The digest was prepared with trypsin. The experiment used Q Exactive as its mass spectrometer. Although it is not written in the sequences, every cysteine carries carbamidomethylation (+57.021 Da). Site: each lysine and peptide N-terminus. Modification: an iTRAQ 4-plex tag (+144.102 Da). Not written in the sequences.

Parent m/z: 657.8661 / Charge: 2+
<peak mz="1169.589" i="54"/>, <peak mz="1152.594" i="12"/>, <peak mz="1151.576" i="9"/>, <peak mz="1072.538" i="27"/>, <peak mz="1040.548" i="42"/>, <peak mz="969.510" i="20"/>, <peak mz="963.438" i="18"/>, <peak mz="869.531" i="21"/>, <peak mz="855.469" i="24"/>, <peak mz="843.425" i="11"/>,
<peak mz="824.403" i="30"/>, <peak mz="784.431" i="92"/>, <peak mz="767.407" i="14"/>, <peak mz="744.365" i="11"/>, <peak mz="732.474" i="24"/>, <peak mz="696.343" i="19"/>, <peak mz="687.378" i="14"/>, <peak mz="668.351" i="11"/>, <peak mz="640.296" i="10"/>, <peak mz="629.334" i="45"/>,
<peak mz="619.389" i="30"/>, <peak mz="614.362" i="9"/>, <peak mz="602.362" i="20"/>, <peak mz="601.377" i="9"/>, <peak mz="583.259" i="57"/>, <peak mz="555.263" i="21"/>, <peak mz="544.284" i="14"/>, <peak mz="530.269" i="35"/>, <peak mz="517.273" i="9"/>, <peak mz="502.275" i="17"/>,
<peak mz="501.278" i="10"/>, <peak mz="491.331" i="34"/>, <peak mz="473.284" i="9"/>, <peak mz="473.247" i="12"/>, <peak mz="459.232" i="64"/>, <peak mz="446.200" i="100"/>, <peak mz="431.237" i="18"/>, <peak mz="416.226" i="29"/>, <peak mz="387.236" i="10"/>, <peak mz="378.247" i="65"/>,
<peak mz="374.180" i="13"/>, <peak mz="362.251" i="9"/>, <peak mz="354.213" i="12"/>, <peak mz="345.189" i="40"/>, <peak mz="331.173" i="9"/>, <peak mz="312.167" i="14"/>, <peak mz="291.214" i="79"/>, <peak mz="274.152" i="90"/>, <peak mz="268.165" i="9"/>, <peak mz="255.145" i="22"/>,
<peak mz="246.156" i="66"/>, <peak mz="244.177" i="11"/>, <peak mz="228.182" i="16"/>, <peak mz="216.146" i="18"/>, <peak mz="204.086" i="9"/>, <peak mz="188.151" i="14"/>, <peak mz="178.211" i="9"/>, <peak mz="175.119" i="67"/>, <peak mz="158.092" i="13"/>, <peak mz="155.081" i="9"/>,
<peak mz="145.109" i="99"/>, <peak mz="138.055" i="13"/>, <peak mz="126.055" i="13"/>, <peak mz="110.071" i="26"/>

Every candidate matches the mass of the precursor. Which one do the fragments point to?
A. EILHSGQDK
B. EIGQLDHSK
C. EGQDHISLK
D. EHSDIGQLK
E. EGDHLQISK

The peptide is EGDHLQISK (E). A count of matched b and y ions gives 3 for A, 4 for B, 6 for C, 2 for D and 12 for E.

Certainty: secure
Fragment annotation:
b(3) 446.200
intact tag 145.109
b(1) 274.152
y(1) 291.214
a(1) 246.156
y(2) 378.247
b(4) 583.259
y(3) 491.331
y(4) 619.389
b(6) 824.403
imm(H) 110.071
y(5) 732.474
a(4) 555.263
y(6) 869.531
y(4)-NH3 602.362
b(5) 696.343
a(5) 668.351
y(4)-H2O 601.377
b(2) 331.173